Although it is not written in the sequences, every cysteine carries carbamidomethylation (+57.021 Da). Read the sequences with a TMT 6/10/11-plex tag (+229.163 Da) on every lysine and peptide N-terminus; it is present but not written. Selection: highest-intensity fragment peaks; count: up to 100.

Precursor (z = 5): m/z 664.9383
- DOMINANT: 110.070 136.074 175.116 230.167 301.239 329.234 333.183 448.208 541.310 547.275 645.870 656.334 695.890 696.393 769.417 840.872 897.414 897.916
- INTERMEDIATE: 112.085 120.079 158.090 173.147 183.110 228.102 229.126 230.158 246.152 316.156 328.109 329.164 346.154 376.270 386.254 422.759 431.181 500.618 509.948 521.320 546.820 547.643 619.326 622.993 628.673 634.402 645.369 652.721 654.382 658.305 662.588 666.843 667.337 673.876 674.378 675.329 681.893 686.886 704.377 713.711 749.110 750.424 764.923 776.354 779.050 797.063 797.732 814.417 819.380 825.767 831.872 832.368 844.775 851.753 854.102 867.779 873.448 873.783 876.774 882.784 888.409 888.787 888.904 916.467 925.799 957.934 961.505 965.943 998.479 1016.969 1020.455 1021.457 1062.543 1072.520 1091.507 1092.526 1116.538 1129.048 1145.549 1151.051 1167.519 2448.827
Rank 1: VPDDIYKTHLENNRFGGSGSQVDSAR - high, 99%
Molecular formula: C137[13C]8H228N40[15N]2O47; Intensity explained: 72%; Bond coverage: 20 of 25; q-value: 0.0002; Observed mass: 3319.655 Da
Assigned peaks:
110.070: Imm-H
112.085: Imm-R-NH3
120.079: Imm-F
136.074: Imm-Y
158.090: y1-NH3
175.116: y1
229.126: y2-NH3
230.167: intact tag
246.152: y2
301.239: a1
316.156: y3-NH3
328.109: PDD internal
329.164: y6-H2O 2+
329.234: b1
333.183: y3
431.181: y4-NH3
448.208: y4
509.948: b9 3+
521.320: YK internal
541.310: b3
547.275: y5
547.643: b10 3+
628.673: b12 3+
634.402: IYK internal
645.369: b7 2+
645.870: b7 2+ M+1
656.334: b4
658.305: y6-NH3
675.329: y6
686.886: b8-H2O 2+
695.890: b8 2+
696.393: b8 2+ M+1
769.417: b5
776.354: y15 2+
797.063: y20 3+
819.380: y8
831.872: y16-H2O 2+
832.368: y16-NH3 2+
840.872: y16 2+
882.784: b20 3+
888.409: y9-H2O
888.904: y17-NH3 2+
897.414: y17 2+
897.916: y17 2+ M+1
961.505: PDDIYK internal
965.943: y18 2+
1020.455: y11
1021.457: y11 M+1
1167.519: y12

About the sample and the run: Species of origin: Mus musculus. Digested with trypsin. Fragment spectra were generated by HCD and measured on Orbitrap Exploris 240.